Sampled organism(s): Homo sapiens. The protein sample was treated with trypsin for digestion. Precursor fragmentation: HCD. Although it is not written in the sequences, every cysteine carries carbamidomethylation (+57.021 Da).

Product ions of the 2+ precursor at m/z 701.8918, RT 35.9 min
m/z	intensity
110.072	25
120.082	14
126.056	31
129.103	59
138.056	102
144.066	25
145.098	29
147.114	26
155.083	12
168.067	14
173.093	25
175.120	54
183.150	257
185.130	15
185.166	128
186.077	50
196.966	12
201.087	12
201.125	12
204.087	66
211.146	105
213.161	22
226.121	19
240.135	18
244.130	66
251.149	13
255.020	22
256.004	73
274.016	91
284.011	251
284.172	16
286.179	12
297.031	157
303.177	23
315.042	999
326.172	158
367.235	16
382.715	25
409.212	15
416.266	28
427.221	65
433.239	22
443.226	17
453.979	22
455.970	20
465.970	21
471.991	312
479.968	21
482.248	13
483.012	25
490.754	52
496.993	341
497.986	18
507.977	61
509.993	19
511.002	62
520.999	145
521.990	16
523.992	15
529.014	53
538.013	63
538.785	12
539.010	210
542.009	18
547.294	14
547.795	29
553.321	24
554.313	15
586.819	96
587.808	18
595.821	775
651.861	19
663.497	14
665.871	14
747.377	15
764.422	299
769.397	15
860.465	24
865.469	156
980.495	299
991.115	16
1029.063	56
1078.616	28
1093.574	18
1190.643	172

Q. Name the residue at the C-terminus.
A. Arginine (R).

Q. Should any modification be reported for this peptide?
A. Nope.

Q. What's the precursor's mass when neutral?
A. Using (m/z − 1.00728) × 2, the mass is 1401.769 Da.

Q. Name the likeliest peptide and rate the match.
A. {"LVPIDTPNHLQR": "90%"}

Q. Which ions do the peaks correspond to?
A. 175.120 [y1] | 303.177 [y2] | 416.266 [y3] | 553.321 [y4] | 764.422 [y6] | 382.715 [y6++] | 865.469 [y7] | 433.239 [y7++] | 980.495 [y8] | 490.754 [y8++] | 1093.574 [y9] | 547.294 [y9++] | 1190.643 [y10] | 595.821 [y10++] | 213.161 [b2] | 538.785 [y9-NH3++] | 586.819 [y10-H2O++] | 185.166 [a2] | 326.172 [int PID] | 427.221 [int PIDT] | 110.072 [H immonium]

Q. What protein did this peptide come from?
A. E3 ubiquitin-protein ligase HECTD3 (HECTD3, Q5T447), residues 152 to 163.

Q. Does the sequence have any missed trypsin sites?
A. There are none.

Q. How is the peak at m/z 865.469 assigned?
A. You are looking at y7 at m/z 865.469, which corresponds to the last 7 residues (TPNHLQR), charge 1+.

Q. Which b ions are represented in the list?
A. b2.